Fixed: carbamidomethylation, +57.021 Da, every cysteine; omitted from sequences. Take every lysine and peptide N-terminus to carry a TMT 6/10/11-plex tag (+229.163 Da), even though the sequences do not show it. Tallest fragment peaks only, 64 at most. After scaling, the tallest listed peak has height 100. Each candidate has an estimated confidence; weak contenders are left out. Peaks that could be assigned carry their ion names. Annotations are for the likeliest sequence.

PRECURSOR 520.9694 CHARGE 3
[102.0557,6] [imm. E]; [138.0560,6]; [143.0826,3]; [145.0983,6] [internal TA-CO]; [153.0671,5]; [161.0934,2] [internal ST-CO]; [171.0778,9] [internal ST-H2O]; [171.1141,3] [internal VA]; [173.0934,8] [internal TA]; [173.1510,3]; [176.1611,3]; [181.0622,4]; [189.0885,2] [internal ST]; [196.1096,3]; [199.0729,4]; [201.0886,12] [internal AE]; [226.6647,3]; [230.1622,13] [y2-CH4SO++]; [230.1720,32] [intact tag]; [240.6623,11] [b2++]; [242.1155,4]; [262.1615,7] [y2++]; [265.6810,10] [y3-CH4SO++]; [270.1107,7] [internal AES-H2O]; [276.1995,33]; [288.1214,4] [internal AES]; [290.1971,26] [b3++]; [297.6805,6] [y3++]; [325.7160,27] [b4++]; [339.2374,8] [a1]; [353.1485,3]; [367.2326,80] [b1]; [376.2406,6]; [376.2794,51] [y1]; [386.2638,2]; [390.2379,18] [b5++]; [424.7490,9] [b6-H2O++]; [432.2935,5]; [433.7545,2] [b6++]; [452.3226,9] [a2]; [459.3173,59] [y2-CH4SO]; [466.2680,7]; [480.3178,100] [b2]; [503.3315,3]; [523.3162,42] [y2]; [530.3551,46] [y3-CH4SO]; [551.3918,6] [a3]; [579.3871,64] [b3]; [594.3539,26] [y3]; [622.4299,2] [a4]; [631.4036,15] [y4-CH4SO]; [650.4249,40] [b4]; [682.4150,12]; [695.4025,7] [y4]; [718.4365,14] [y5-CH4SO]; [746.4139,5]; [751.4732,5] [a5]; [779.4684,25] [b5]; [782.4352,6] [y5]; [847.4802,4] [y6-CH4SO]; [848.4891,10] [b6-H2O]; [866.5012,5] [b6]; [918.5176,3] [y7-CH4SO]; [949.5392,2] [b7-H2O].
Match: HLVAESTAM[Oxidation]K - firm
PTMs: oxidation on M9; Molecular formula: C62[13C]8H119N15[15N]2O20S; Theoretical neutral mass: 1559.8747 Da; Intensity explained: 88%; Backbone bonds with an ion: 9 of 9; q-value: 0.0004

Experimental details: Taxon: Desulfitobacterium hafniense DCB-2. Experimental condition: strain: DCB-2; material: cells; extract: OFF-Gel peptide fraction; fraction: 09. The proteins were cleaved with trypsin. Precursors were fragmented using HCD; instrument: Orbitrap Fusion Lumos.